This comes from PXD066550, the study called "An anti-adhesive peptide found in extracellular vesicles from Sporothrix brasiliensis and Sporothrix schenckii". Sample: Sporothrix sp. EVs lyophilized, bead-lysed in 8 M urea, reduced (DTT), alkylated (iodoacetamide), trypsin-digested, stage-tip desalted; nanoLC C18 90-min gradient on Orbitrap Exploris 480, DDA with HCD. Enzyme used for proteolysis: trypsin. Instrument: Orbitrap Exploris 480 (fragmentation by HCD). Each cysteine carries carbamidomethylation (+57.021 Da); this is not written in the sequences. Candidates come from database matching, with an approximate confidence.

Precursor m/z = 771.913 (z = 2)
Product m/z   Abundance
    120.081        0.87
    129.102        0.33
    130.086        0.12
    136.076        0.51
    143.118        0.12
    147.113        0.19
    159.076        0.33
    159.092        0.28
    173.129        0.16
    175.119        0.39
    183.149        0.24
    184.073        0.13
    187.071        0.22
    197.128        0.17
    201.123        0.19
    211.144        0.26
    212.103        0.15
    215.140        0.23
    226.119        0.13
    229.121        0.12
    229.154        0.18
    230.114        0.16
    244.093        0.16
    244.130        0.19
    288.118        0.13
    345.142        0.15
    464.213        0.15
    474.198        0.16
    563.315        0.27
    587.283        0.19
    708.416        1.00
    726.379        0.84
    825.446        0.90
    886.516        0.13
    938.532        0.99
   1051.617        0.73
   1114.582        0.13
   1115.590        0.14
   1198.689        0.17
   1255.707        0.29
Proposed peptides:
* TGEGFLLVYSITSR (0.99)
Formula: C70H111N17O22 | Monoisotopic mass: 1541.8090 Da | Matched intensity: 66% | Bond coverage: 9 of 13 | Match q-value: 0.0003 | Precursor neutral mass: 1541.811 Da | Stretches of unproven order: T1-G2, S10-S13
Marked peaks:
175.119 → y1
563.315 → y5
726.379 → y6
825.446 → y7
938.532 → y8
1051.617 → y9
1198.689 → y10
1255.707 → y11
159.076 → b2
288.118 → b3
345.142 → b4
474.198 → b5-H2O
587.283 → b6-H2O
173.129 → internal-SI-CO
187.071 → internal-GE
197.128 → internal-IT-H2O
201.123 → internal-SI
215.140 → internal-IT
244.093 → internal-GEG
120.081 → imm(F)
136.076 → imm(Y)